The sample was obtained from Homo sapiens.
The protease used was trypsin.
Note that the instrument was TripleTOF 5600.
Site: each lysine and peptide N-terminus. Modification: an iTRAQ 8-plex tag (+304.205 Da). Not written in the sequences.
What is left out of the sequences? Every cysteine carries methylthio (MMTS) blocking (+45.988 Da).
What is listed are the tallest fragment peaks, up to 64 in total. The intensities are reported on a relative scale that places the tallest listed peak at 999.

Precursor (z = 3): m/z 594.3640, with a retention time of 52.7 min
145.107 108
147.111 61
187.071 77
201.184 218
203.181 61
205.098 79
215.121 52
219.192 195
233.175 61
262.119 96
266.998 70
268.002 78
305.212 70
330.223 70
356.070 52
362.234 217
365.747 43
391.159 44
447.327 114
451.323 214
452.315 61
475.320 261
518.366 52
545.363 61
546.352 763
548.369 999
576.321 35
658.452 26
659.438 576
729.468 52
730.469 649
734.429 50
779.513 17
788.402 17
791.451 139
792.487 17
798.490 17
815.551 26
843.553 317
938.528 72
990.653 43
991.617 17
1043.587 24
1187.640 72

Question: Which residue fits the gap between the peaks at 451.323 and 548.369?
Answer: The gap is 97.046, which matches proline (P), residue mass 97.053.

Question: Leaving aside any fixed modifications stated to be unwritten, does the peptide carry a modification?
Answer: No modifications to list.

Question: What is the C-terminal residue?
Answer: Lysine [K].

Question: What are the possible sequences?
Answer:
* GLALALFGGEPK: 99%

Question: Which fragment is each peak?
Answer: 451.323 (y1); 548.369 (y2); 734.429 (y4); 791.451 (y5); 938.528 (y6); 362.234 (b1); 475.320 (b2); 546.352 (b3); 659.438 (b4); 730.469 (b5); 843.553 (b6); 447.327 (a2); 518.366 (a3); 187.071 (internal GE); 205.098 (internal FG); 262.119 (internal FGG); 391.159 (internal FGGE); 305.212 (whole tag)

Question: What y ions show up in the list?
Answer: y1, y2, y4, y5 and y6.

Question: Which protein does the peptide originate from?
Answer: DNA replication licensing factor MCM2 (MCM2, P49736), residues 494 to 505.

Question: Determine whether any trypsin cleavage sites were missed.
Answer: None.